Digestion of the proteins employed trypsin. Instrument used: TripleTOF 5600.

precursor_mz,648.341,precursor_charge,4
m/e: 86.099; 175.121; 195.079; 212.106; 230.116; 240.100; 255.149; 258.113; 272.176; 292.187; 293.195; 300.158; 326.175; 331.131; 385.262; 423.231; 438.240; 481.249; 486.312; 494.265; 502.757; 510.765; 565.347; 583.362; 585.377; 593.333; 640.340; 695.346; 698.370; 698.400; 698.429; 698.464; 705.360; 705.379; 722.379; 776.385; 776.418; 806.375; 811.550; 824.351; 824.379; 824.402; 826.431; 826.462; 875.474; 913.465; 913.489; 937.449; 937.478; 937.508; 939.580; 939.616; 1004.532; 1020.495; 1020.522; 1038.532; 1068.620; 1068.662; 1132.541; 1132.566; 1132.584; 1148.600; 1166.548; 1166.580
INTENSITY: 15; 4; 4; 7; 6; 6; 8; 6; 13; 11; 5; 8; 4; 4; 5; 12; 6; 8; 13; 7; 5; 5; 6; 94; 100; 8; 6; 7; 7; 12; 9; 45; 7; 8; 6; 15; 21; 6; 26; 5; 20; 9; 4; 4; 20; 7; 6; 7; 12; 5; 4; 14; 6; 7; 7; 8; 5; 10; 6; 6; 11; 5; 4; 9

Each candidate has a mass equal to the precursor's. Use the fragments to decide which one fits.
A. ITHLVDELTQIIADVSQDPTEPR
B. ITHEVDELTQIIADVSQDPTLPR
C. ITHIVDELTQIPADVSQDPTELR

B fits best.

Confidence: near certain
Labelled peaks: 86.099 = Imm-L/I; 175.121 = y1; 255.149 = y2-NH3; 272.176 = y2; 292.187 = y5^2; 300.158 = int(IAD); 331.131 = int(SQD); 385.262 = y3; 481.249 = b4; 486.312 = y4; 510.765 = b9-H2O^2; 565.347 = y5-H2O; 583.362 = y5; 640.340 = b11^2; 695.346 = b6; 698.370 = y6; 806.375 = b7-H2O; 824.379 = b7; 826.431 = y7; 875.474 = y16-NH3^2; 913.465 = y8; 937.449 = b8; 1020.495 = b9-H2O; 1038.532 = b9; 1166.580 = b10